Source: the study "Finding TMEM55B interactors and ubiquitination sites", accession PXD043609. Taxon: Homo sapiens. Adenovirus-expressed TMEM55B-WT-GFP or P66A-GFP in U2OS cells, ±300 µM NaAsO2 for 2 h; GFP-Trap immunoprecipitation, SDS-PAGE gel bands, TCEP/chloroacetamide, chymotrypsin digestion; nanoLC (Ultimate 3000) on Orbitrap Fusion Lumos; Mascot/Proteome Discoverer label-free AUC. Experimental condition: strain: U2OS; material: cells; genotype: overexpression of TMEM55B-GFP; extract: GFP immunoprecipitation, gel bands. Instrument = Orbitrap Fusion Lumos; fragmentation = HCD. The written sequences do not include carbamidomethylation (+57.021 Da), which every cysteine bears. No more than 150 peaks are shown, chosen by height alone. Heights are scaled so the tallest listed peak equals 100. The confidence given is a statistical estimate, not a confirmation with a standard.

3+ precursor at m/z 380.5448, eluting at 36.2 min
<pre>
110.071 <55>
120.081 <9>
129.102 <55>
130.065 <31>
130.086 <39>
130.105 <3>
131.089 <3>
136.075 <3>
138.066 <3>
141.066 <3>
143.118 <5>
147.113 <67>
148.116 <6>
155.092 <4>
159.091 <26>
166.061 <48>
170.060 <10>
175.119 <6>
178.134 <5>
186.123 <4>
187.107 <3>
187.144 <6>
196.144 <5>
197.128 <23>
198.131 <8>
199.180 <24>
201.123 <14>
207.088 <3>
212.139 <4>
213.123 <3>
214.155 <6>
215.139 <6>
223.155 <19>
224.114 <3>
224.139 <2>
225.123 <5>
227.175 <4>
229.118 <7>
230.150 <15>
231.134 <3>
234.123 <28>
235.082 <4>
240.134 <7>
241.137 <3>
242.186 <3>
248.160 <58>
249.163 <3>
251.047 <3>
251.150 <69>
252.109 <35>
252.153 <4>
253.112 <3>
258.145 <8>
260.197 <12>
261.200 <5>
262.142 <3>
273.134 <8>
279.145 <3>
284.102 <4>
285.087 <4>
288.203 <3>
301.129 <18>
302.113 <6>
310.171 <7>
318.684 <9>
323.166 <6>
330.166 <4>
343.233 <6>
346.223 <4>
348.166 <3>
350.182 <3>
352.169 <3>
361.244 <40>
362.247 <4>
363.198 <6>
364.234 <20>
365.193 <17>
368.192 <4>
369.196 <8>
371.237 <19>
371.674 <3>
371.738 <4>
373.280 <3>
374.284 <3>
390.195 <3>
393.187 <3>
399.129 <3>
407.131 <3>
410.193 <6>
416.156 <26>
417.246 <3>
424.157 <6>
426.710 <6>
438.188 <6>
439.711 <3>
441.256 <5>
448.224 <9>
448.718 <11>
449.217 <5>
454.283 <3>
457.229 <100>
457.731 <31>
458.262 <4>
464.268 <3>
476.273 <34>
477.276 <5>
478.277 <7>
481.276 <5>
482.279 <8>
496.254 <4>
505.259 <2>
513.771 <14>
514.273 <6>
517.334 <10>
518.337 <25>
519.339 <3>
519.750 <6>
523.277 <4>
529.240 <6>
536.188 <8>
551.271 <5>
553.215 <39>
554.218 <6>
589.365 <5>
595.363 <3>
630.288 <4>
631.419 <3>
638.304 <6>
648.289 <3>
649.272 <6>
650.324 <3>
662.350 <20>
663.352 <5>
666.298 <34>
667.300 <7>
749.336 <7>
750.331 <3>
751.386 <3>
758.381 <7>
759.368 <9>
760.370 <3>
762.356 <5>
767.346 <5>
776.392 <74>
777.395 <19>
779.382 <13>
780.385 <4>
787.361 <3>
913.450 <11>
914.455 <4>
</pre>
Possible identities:
#1 IIHNWDLTK | 0.99
Mods: none; Monoisotopic mass: 1138.6135 Da; Share of listed intensity explained: 69%; Cleavages seen: 8 of 8; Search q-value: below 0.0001; Taxon: Homo sapiens; Order taken from the database: none
Assignments: imm. H at 110.071; y1-H2O at 129.102; y1-NH3 at 130.086; y1-H2O+i at 130.105; y1-NH3+i at 131.089; y1 at 147.113; y1+i at 148.116; imm. W at 159.091; int LT-CO at 187.144; int LT-H2O at 197.128; int LT-H2O+i at 198.131; a2 at 199.180; int DL-CO at 201.123; int LT at 215.139; int IH-CO at 223.155; int HN-CO at 224.114; b2 at 227.175; int DL at 229.118; y2-H2O at 230.150; y2-NH3 at 231.134; y2 at 248.160; y2+i at 249.163; int IH at 251.150; int HN at 252.109; int IH+i at 252.153; int HN+i at 253.112; int NW-CO at 273.134; int NW at 301.129; int WD at 302.113; y5-NH3(2+) at 323.166; int DLT at 330.166; y3-H2O at 343.233; b3-H2O at 346.223; y3 at 361.244; y3+i at 362.247; b3 at 364.234; int IHN at 365.193; b6(2+) at 390.195; int NWD at 416.156; int HNW at 438.188; y7-H2O(2+) at 448.224; y7-NH3(2+) at 448.718; y7-NH3(2+)+i at 449.217; y7(2+) at 457.229; y7(2+)+i at 457.731; y4-H2O at 458.262; y4 at 476.273; y4+i at 477.276; b4 at 478.277; y8-NH3(2+) at 505.259; y8(2+) at 513.771; y8(2+)+i at 514.273; int NWDL at 529.240; int IHNW at 551.271; int HNWD at 553.215; int HNWD+i at 554.218; y5 at 662.350; y5+i at 663.352; a6 at 751.386; y6-H2O at 758.381; y6-NH3 at 759.368; y6-NH3+i at 760.370; b6-NH3 at 762.356; y6 at 776.392; y6+i at 777.395; b6 at 779.382; b6+i at 780.385; y7 at 913.450; y7+i at 914.455